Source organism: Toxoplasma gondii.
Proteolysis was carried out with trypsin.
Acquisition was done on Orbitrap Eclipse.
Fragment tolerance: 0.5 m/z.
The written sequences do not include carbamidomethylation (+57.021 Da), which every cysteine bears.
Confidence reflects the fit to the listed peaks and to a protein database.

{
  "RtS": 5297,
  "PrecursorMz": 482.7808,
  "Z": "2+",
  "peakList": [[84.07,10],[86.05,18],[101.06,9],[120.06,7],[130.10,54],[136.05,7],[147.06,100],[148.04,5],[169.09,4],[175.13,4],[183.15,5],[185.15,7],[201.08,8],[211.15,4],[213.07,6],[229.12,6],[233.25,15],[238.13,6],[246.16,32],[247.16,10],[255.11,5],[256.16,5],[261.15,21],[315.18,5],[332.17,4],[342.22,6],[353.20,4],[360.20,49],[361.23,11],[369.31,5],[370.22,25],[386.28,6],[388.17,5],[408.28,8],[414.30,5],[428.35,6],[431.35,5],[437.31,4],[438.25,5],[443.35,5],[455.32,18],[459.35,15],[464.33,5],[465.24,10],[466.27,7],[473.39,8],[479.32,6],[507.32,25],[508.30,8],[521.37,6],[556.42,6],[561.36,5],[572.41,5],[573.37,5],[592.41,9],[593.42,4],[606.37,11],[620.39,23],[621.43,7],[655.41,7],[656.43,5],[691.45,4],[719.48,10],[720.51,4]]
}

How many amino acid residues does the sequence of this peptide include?
The peptide is 8 residues long.

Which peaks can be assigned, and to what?
- 86.05: Imm-L/I
- 130.10: y1-NH3+
- 147.06: y1+
- 229.12: y2-NH3+
- 233.25: a2+
- 246.16: y2+
- 261.15: b2+
- 332.17: a3+
- 342.22: b3-H2O+
- 360.20: b3+
- 361.23: b3+ iso1
- 479.32: a4+
- 507.32: b4+
- 508.30: b4+ iso1
- 592.41: a5+
- 620.39: b5+
- 621.43: b5+ iso1
- 691.45: a6+
- 719.48: b6+
- 720.51: b6+ iso1

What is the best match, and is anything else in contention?
M[+15.9949]IVFLVVQ
Match confidence: 0.99
Other contenders: nothing close

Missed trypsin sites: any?
None were missed.

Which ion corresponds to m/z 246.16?
Assignment for m/z 246.16: y2+, i.e. the last 2 residues (VQ), charge 1+.